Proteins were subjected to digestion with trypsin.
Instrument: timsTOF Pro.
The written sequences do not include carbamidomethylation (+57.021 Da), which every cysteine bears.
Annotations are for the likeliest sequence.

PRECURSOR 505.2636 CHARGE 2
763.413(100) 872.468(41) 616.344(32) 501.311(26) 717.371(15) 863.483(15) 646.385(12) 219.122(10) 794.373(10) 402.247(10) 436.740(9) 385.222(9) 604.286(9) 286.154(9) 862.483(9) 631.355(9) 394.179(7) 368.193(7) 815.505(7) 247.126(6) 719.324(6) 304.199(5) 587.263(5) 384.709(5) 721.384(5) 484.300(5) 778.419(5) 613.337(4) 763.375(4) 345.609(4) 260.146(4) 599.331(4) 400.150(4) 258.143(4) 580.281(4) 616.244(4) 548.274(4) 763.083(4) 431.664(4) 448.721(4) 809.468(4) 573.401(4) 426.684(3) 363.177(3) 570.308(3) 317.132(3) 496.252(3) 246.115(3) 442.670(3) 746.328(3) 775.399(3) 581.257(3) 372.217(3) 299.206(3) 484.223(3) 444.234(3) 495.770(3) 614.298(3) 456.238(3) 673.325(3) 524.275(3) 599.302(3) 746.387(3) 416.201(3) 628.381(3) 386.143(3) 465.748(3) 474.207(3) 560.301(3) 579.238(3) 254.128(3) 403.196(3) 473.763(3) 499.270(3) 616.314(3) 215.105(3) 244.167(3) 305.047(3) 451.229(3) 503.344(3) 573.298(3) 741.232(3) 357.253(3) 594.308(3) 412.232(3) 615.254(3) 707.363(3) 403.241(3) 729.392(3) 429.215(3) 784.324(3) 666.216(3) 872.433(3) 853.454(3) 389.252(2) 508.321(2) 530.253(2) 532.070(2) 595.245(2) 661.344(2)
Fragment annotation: y(3) at 402.247, y(4) at 501.311, y(5) at 616.344, y(6) at 763.413, y(7) at 862.483, b(3) at 394.179, y(2)-NH3 at 286.154, y(3)-NH3 at 385.222, y(6)-NH3 at 746.387, precursor-H2O^2+ at 496.252
Sequence: M(ox)VFDVVQR - 0.99
PTMs: oxidation on M1
Chemical formula: C44H72N12O13S
Precursor mass error: +6.3 ppm
Share of listed intensity explained: 34%
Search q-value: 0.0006
Observed mass: 1008.513 Da
Order not fixed by the main ion series: V6-R8